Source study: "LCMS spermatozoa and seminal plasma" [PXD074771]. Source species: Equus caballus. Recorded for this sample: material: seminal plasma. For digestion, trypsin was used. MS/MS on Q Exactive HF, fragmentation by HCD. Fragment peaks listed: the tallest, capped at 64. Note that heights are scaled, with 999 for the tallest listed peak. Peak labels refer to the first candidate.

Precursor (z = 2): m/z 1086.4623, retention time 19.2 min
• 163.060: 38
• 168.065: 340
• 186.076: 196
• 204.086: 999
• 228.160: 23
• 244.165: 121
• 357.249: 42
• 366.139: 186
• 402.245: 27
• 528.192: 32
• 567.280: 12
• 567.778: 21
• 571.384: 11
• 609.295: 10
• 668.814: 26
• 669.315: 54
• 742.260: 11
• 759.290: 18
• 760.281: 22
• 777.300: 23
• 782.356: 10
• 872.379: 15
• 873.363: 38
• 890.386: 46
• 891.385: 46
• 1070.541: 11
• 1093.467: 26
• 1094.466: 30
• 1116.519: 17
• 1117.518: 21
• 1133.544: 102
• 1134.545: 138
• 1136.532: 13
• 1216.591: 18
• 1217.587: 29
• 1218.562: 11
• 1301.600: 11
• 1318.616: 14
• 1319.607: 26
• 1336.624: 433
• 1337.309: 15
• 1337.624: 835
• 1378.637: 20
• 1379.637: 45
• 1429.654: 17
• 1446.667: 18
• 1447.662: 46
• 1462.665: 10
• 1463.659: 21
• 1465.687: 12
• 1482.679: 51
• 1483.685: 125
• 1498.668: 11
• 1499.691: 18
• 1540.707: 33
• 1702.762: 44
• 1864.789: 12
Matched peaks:
  244.17 y(2) +PK
  357.25 y(3) +L
  571.38 y(5) +TI
  777.30 b(7)
  890.39 b(8) +L
  759.29 b(7)-H2O
  760.28 b(7)-NH3
  872.38 b(8)-H2O
  873.36 b(8)-NH3
  168.07 oxonium HexNAc-2H2O
  186.08 oxonium HexNAc-H2O
  204.09 oxonium HexNAc
  366.14 oxonium HexHexNAc
  528.19 oxonium Hex2HexNAc
  567.28 Y0++
  668.81 Y1++
  1133.54 Y0
  1336.62 Y1
  1482.68 Y1+Fuc
  891.39 b(8) M+1
  1134.55 Y0 M+1
Peptide call: AGC(+57.02)N(+1038.38)C(+57.02)TILPK, high, 90%
Modified residues: carbamidomethylation on C3, an N-glycan of composition HexNAc2Hex3Fuc1 on N4 and carbamidomethylation on C5
Error: -0.9 ppm
Intensity explained: 63%
Protein: Metalloproteinase inhibitor 2 (A0A3Q2H3B8)
Location: 137-146
Protein's organism: Equus caballus
Stretches of unproven order: A1-C5, T6-I7, P9-K10